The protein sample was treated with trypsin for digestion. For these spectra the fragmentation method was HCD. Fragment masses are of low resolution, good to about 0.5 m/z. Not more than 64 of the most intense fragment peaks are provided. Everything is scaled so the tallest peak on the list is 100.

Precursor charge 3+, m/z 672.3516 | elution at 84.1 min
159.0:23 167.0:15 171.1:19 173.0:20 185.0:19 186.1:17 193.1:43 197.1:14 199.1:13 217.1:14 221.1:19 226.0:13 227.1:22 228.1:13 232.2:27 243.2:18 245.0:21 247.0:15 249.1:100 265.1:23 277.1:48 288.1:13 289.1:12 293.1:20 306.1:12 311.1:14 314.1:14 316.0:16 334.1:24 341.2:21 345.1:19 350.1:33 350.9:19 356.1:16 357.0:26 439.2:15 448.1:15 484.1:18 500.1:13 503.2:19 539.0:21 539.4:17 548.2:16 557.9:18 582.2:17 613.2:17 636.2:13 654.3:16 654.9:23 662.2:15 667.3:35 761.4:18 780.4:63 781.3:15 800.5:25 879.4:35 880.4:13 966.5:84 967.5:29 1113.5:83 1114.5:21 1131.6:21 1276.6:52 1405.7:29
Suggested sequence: LYLGYEYFSVIQH(cam)LGR
Conf.: 85%
Alternatives: none close
PTMs: carbamidomethylation on H13; Monoisotopic mass: 2014.0312 Da; Bonds covered: 10 of 15; Measured neutral mass: 2014.033 Da
Fragment ions:
173.0 y3 2+
232.2 y2
249.1 a2
277.1 b2
334.1 y5 2+
345.1 y3
484.1 y8 2+
548.2 y9-H2O 2+
582.2 a5
667.3 y5
780.4 y6
781.3 y6 13C
879.4 y7
880.4 y7 13C
966.5 y8
967.5 y8 13C
1113.5 y9
1114.5 y9 13C
1276.6 y10
1405.7 y11